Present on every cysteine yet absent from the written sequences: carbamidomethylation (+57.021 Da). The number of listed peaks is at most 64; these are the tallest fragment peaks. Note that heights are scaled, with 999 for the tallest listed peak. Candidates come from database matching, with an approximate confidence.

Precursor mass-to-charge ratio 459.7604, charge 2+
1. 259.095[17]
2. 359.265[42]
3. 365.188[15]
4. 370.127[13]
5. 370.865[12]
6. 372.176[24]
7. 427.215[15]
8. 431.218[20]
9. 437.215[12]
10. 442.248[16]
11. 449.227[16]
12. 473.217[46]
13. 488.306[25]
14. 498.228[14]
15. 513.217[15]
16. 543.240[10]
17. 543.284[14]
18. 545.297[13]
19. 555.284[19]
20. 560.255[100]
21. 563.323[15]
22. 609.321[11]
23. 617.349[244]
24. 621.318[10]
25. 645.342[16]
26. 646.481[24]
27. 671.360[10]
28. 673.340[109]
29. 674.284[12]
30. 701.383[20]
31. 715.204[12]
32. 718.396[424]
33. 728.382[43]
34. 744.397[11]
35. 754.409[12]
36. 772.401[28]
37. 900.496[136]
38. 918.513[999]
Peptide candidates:
* K[+72.0211]TEEIVK [likely]
Measured neutral mass: 917.506 Da
Identified fragments:
m/z 918.513: precursor
m/z 718.396: y6
m/z 617.349: y5
m/z 673.340: b5
m/z 560.255: b4
m/z 359.265: y3
m/z 772.401: b6
m/z 488.306: y4
m/z 372.176: internal EEI
m/z 645.342: a5

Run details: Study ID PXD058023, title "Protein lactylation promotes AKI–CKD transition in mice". Organism(s): Mus musculus. Recorded for this sample: material: kidney. Proteolytic enzyme: trypsin. The experiment used timsTOF Pro as its mass spectrometer. Fragments with a clear isotope pattern were recalculated as singly charged ions.